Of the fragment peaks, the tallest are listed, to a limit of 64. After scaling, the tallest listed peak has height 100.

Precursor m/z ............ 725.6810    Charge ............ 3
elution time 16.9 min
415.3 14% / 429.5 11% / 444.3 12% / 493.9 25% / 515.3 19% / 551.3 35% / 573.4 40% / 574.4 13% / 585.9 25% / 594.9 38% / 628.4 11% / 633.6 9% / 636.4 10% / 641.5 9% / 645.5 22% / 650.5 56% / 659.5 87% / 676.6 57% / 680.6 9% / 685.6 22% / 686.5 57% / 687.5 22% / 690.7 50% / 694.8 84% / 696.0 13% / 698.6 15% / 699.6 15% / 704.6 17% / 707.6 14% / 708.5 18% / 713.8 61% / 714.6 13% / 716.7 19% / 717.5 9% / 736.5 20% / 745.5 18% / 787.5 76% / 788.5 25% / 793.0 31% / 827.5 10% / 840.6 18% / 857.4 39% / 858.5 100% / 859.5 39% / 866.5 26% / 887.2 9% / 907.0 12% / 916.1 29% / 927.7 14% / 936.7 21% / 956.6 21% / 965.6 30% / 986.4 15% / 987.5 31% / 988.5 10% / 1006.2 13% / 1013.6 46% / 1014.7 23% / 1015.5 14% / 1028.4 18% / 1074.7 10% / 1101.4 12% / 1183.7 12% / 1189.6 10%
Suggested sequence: C[Carbamidomethyl]E[Methyl]VM[Oxidation]HGIEDSEATLEVVVK (likely, 70%); C[Carbamidomethyl]E[Methyl]VMH[Oxidation]GIEDSEATLEVVVK (long shot, 10%); C[Carbamidomethyl]EVM[Oxidation]HGIE[Methyl]DSEATLEVVVK (long shot, 5%)
The peaks do not settle the modification site.
Precursor neutral mass: 2174.021 Da
Assigned peaks under the best match: 444.3 is y4 | 573.4 is y5 | 686.5 is y6 | 787.5 is y7 | 858.5 is y8 | 987.5 is y9 | 1074.7 is y10 | 1189.6 is y11 | 716.7 is y13++ | 887.2 is y16++ | 936.7 is y17++ | 857.4 is b7 | 986.4 is b8 | 493.9 is b8++ | 1101.4 is b9 | 551.3 is b9++ | 594.9 is b10++ | 659.5 is b11++ | 694.8 is b12++ | 866.5 is b15++ | 916.1 is b16++ | 965.6 is b17++ | 650.5 is b11-H2O++ | 793.0 is b14-H2O++ | 907.0 is b16-H2O++ | 574.4 is y5 isotope | 687.5 is y6 isotope | 788.5 is y7 isotope | 859.5 is y8 isotope | 988.5 is y9 isotope

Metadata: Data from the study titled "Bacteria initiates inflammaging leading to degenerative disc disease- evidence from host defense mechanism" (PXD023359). This one is from Homo sapiens. Sample details: clinical group: herniated disc. Proteins were cut into peptides with trypsin. Mass spectrometer: LTQ Orbitrap Velos. Fragmentation method: CID. MS2 resolution: low (0.5 m/z tolerance).